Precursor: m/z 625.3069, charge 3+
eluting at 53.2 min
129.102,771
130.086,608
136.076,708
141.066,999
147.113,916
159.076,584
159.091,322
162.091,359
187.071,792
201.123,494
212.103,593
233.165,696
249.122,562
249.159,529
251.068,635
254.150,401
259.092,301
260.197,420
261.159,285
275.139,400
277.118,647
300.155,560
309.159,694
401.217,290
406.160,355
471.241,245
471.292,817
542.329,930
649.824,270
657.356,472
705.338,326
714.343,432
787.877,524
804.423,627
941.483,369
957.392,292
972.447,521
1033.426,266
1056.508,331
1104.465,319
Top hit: ADLFEELDHFDAPNIK (0.99)
Modifications: none; Elemental formula: C85H124N20O28; Error: +5.1 ppm; Intensity explained: 65%; Termini: one end was not made by the enzyme; Residues the ladder does not order: A1-D2, E6-L7, P13-N14
Peak annotations: 129.102 (y1-H2O), 130.086 (y1-NH3), 147.113 (y1), 159.076 (a2), 187.071 (b2), 212.103 (internal PN), 233.165 (internal LF-CO), 249.122 (internal FE-CO), 259.092 (internal EE), 260.197 (y2), 261.159 (internal LF), 277.118 (internal FE), 300.155 (b3), 406.160 (internal FEE), 471.241 (y8++), 471.292 (y4), 542.329 (y5), 649.824 (y11++), 657.356 (y6), 705.338 (y12-H2O++), 714.343 (y12++), 787.877 (y13++), 804.423 (y7), 941.483 (y8), 1056.508 (y9)

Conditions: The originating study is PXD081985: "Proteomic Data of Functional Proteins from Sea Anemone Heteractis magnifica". Sample conditions: organism: Heteractis magnifica; material: tentacle tissue. Protein digestion was performed with trypsin. For these measurements the instrument was Q Exactive and fragmentation was done by HCD.